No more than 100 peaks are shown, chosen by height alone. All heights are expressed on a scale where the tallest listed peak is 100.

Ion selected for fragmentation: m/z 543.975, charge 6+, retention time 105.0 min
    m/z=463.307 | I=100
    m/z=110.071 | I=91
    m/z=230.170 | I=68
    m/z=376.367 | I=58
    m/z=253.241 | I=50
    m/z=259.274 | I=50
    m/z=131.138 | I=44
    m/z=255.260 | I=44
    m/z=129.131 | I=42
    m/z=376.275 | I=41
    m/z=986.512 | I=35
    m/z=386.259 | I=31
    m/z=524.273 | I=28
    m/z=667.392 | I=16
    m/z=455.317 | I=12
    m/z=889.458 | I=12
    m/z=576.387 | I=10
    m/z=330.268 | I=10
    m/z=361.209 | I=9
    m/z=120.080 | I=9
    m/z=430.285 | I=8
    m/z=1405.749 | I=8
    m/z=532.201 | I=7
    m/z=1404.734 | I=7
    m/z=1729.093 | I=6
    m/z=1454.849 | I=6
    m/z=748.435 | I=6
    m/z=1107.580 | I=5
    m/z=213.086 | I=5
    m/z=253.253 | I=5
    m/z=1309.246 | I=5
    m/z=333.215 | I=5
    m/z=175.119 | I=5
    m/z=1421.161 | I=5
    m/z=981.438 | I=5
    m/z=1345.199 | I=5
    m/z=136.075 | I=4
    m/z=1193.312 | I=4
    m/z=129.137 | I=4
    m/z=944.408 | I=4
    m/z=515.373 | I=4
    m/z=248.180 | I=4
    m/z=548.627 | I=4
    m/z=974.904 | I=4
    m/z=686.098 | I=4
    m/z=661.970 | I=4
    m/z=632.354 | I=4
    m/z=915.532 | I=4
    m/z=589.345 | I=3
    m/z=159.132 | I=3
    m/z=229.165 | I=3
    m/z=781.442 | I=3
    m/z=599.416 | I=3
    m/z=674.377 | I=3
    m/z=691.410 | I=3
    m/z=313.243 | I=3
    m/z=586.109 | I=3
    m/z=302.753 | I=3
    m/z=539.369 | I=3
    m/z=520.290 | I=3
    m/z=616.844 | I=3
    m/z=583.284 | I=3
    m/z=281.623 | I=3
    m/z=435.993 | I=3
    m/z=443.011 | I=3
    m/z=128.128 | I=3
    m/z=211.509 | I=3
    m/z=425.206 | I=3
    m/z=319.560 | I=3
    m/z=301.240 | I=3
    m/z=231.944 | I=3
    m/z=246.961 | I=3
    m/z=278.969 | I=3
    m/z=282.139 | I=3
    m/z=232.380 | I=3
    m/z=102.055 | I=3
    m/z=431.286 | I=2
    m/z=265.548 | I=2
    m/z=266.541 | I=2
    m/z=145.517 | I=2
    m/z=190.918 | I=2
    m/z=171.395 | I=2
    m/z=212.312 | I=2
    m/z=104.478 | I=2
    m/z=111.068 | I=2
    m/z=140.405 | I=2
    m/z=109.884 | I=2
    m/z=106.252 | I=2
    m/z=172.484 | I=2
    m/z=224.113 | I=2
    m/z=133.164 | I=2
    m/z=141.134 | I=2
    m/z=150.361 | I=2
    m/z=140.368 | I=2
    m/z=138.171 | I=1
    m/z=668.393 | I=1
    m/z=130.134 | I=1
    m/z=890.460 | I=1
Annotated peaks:
376.275,y1 +K(+229.16)
463.307,y2 +S
576.387,y3 +I
691.410,y4 +D
748.435,y5 +G
1107.580,y8 +PDF
781.442,y10 2+ +PK(+229.16)
361.209,b1 +(+229.16)-M
524.273,b2 +Y
616.844,b6 2+
674.377,y4-NH3
889.458,b11-NH3 2+
333.215,a1
532.201,internal PDFGD
667.392,internal PK(+229.16)PD
110.071,imm H
120.080,imm F
136.075,imm Y
230.170,tag ion
128.128,reporter ion
129.131,reporter ion
129.137,reporter ion
130.134,reporter ion
131.138,reporter ion
668.393,internal PK(+229.16)PD isotope
Assignment: (+229.16)-MYHK(+229.16)VDTINHPK(+229.16)PDFGDISK(+229.16) - confident
Modified residues: a TMT 6/10/11-plex tag on the N-terminus, a TMT 6/10/11-plex tag on K4, a TMT 6/10/11-plex tag on K12 and a TMT 6/10/11-plex tag on K20; Matched intensity: 51%; Bond coverage: 10 of 19; Source protein: Arginine kinase (MGAL_10B039074, A0A8B6G3L2); Taxon: Mytilus galloprovincialis; Neutral mass: 3257.806 Da; Order not shown by the fragments: H3-D6, T7-H10, P11-K12, P13-F15

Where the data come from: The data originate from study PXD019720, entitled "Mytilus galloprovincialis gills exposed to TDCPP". Origin (species): Mytilus galloprovincialis. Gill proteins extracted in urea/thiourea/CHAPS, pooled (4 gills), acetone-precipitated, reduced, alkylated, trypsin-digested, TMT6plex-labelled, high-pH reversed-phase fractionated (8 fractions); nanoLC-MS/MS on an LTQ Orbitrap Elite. Conditions of this sample: run type: fraction series; material: gills; mixed conditions: control, solvent control (acetone) and TDCPP 10 µg/L at 7 and 28 days; extract: high pH reversed-phase peptide fraction; fraction: fraction 7. The digest was prepared with trypsin. Measurements were performed with LTQ Orbitrap Elite as the instrument.